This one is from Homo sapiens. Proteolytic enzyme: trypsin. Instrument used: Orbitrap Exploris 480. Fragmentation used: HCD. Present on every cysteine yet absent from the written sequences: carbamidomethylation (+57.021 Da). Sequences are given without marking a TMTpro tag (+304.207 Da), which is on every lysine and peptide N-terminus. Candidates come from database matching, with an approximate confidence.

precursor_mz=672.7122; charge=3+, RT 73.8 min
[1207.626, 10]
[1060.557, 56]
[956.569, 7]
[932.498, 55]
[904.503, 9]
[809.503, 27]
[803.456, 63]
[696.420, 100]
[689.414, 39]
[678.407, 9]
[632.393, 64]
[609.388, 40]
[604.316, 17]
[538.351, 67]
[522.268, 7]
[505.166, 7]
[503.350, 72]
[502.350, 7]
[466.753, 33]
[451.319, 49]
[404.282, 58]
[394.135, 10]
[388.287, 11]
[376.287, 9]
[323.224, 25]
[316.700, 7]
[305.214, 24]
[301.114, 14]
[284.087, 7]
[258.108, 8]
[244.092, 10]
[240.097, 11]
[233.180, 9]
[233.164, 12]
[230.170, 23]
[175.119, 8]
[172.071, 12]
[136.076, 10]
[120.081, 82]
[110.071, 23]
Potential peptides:
1. VVEGNEQFISASK - 0.99
Modifications: only the fixed ones
Calculated monoisotopic mass: 2015.1185 Da
Error: -1.8 ppm
Bonds covered: 12 of 12
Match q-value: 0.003
Protein's organism: Bos taurus
Measured neutral mass: 2015.115 Da
Termini: one end was not made by the enzyme
Residues the ladder does not order: none
Peak labels: 120.081 -> imm F | 172.071 -> internal GN | 240.097 -> internal EQ-H2O | 244.092 -> internal NE | 258.108 -> internal EQ | 301.114 -> internal EGN | 305.214 -> tag ion | 376.287 -> a1+ | 404.282 -> b1+ | 451.319 -> y1+ | 503.350 -> b2+ | 538.351 -> y2+ | 609.388 -> y3+ | 632.393 -> b3+ | 678.407 -> y4-H2O+ | 689.414 -> b4+ | 696.420 -> y4+ | 803.456 -> b5+ | 809.503 -> y5+ | 904.503 -> a6+ | 932.498 -> b6+ | 956.569 -> y6+ | 1060.557 -> b7+ | 1207.626 -> b8+